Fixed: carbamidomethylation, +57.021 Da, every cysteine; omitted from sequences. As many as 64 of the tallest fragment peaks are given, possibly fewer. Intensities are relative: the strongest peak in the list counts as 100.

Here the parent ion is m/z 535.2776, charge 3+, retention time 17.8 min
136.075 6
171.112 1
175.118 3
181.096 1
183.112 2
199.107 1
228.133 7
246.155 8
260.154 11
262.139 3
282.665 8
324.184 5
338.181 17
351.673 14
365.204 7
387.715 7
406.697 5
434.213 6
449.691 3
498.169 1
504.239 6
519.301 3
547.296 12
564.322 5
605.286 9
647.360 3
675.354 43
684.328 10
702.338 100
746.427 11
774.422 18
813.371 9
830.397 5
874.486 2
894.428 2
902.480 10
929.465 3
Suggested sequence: YRNIQVQPTEEAR - 99%
Modifications: none
Theoretical neutral mass: 1602.8114 Da
Error: -0.3 ppm
Matched intensity: 87%
From protein: DNA-directed RNA polymerase subunit beta' (rpoC, A0QS66)
Protein's organism: Mycolicibacterium smegmatis
Observed mass: 1602.811 Da
Ions assigned: y6+ 702.338 | b5+ 675.354 | b6+ 774.422 | b5++ 338.181 | y6++ 351.673 | b4+ 547.296 | a6+ 746.427 | b7+ 902.480 | y6-H2O+ 684.328 | y7-NH3+ 813.371 | y5+ 605.286 | y2+ 246.155 | b6++ 387.715 | internal NI 228.133 | immonium Y 136.075 | y4+ 504.239 | b3+ 434.213 | y7+ 830.397 | y7-H2O++ 406.697 | a5+ 647.360 | y1+ 175.118 | a4+ 519.301 | y8+ 929.465 | a7+ 874.486 | internal PT-H2O 181.096 | internal PT 199.107 | internal PT-CO 171.112

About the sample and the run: The sample material stems from Mycolicibacterium smegmatis. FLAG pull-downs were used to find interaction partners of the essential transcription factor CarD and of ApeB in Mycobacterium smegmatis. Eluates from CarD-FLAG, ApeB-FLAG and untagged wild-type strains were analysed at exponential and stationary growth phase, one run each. Sample conditions: material: cells; genotype: CarD-FLAG; treatment: anhydrotetracycline induction; dose: 1 ng/mL anhydrotetracycline; time: exponential phase (6 h); medium: Middlebrook 7H9 with 0.2% glycerol and 0.05% Tween 80; extract: anti-FLAG immunoprecipitation eluate. Digest: trypsin. Precursors were fragmented using HCD; instrument: Orbitrap Fusion Lumos.